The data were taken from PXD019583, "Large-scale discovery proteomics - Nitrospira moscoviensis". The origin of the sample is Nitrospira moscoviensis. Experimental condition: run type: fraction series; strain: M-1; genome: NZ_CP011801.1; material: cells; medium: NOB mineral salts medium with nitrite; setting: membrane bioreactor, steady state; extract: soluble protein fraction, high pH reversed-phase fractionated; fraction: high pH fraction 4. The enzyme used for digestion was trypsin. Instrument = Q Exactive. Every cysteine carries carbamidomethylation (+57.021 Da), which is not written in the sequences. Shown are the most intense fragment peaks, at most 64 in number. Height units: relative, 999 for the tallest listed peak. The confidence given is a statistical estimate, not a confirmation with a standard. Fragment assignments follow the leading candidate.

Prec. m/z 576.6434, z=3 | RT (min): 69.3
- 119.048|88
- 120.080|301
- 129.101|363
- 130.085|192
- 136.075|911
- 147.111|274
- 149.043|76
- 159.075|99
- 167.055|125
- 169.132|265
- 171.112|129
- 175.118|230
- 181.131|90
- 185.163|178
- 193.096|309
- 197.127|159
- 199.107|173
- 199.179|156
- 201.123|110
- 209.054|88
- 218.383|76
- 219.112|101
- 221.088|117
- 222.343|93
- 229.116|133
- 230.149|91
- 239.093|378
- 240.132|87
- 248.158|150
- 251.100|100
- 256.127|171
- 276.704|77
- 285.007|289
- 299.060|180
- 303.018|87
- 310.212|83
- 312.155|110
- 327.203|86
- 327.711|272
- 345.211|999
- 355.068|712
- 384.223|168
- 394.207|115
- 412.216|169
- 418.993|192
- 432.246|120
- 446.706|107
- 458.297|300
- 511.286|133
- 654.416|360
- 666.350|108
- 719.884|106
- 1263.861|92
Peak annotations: y1 +K at 147.11; y2 +T at 248.16; y3 +P at 345.21; y4 +L at 458.30; y6 +PV at 654.42; y6++ at 327.71; b3 +GPT at 256.13; b5 +GV at 412.22; b6 +V at 511.29; y1-H2O at 129.10; y1-NH3 at 130.09; y2-H2O at 230.15; y3-H2O at 327.20; b5-H2O at 394.21; a5 at 384.22; internal PVL at 310.21; internal DPV at 312.16; imm(Y) at 136.08
Peptide candidates: {"GPTGVVIGYDDPVLPTK": "99%"}
Modifications: none
Monoisotopic mass: 1726.9142 Da
Mass error: -3.3 ppm
Matched intensity: 46%
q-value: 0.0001
Protein match: Multifunctional fusion protein (rplJL, A0A0K2G9H7)
Protein's organism: Nitrospira moscoviensis
Neutral mass: 1726.908 Da
Order not shown by the fragments: G1-T3, G4-V5, I7-D11, P12-V13